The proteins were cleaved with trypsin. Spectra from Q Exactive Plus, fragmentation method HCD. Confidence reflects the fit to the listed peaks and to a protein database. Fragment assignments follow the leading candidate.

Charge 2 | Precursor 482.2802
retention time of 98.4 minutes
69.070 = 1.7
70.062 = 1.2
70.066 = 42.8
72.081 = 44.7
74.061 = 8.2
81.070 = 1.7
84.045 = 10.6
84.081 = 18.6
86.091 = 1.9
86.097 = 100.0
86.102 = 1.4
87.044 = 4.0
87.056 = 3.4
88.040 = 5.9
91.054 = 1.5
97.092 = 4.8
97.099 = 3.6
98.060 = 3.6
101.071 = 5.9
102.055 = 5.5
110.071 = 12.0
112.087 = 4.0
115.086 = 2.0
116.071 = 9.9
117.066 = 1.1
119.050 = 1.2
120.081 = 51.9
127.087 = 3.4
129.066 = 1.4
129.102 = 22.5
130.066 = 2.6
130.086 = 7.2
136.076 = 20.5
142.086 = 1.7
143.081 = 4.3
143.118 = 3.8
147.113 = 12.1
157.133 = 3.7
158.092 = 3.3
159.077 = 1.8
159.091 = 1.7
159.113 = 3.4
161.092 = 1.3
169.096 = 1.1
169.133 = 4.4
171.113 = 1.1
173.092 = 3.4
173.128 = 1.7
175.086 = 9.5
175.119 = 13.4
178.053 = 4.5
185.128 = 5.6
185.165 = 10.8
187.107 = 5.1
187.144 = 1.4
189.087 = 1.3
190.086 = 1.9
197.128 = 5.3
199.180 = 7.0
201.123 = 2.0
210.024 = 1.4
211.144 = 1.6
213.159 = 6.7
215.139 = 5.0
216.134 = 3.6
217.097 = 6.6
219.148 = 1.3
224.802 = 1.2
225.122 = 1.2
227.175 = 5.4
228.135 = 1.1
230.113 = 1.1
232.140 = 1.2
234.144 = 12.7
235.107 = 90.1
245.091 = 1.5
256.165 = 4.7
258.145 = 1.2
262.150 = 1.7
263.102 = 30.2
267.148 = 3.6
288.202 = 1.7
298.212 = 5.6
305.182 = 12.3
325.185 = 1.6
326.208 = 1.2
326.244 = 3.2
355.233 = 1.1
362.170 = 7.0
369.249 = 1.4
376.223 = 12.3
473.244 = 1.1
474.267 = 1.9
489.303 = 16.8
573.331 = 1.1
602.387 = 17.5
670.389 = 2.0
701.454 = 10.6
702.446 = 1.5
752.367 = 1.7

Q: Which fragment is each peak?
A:
| m/z | ion |
|---|---|
| 147.113 | y1 |
| 234.144 | y2 |
| 305.182 | y3 |
| 376.223 | y4 |
| 489.303 | y5 |
| 602.387 | y6 |
| 701.454 | y7 |
| 263.102 | b2 |
| 362.170 | b3 |
| 129.102 | y1-H2O |
| 130.086 | y1-NH3 |
| 216.134 | y2-H2O |
| 245.091 | b2-H2O |
| 88.040 | a1 |
| 235.107 | a2 |
| 115.086 | int AA-CO |
| 143.081 | int AA |
| 157.133 | int LA-CO |
| 159.077 | int AS |
| 185.128 | int LA |
| 185.165 | int VI-CO |
| 199.180 | int IL-CO |
| 213.159 | int VI |
| 227.175 | int IL |
| 230.113 | int AAS |
| 256.165 | int LAA |
| 298.212 | int ILA |
| 326.244 | int VIL |
| 369.249 | int ILAA |
| 72.081 | imm V |
| 84.081 | imm K-NH3 |
| 86.097 | imm L/I |
| 120.081 | imm F |

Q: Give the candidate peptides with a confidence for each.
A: DFVILAASK
Match probability: 99%

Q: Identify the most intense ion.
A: Peak m/z 86.097 -> imm L/I: the immonium ion of leucine or isoleucine.

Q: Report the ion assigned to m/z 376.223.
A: Ion: y4. m/z: 376.223. Corresponds to the last 4 residues (AASK), charge 1+.

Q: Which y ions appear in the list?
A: y1, y2, y3, y4, y5, y6 and y7.